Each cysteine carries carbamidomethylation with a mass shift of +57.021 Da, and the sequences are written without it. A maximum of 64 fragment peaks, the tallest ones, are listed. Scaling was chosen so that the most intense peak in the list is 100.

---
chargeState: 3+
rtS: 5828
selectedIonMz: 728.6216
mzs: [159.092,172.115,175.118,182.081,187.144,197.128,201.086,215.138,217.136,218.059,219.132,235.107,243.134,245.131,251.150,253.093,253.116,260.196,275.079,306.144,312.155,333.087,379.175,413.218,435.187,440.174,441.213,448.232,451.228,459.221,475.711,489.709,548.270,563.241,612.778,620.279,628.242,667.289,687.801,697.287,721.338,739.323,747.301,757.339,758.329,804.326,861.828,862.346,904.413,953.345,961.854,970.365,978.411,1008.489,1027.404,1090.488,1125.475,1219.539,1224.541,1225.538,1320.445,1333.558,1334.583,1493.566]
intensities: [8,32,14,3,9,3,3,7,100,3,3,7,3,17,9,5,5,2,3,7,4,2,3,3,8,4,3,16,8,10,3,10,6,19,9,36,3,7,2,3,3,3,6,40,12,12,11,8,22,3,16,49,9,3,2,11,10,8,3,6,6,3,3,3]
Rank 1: MIGCDNCNEWFHGDCIR
Probability: 99%
Molecular formula: C89H130N28O29S4
Theoretical neutral mass: 2182.8441 Da
Mass error: -0.5 ppm
Matched intensity: 60%
Backbone bonds with an ion: 13 of 16
Source protein: CXXC-type zinc finger protein 1 (CXXC1, Q9P0U4)
Protein positions: 40-56
Taxon: Homo sapiens
Precursor neutral mass: 2182.843 Da
Residues whose order the peaks leave open: M1-I2, G13-D14, C15-I16
Identified fragments: 159.092: immonium W, 175.118: y_1, 217.136: a_2, 218.059: internal-GC, 245.131: b_2, 275.079: internal-NC, 333.087: internal-GCD, 379.175: y_6++, 448.232: y_3, 620.279: y_5, 628.242: y_14+++, 667.289: y_10++, 739.323: y_6-H2O, 747.301: y_11++, 757.339: y_6, 804.326: y_12++, 861.828: y_13++, 904.413: y_7, 961.854: y_15-NH3++, 970.365: y_15++, 1090.488: y_8, 1219.539: y_9, 1333.558: y_10

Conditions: Organism(s): Homo sapiens. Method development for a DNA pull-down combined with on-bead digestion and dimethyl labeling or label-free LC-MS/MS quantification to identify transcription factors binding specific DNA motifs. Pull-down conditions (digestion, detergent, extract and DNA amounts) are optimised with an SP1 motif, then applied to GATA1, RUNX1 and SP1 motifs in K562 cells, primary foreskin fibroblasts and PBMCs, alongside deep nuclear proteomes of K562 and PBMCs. Experimental condition: strain: K562; treatment: none (nuclear proteome); extract: nuclear extract, FASP digest; method: label-free, SAX fractionation; fraction: SAX pH 5. The peptide ions were fragmented by HCD.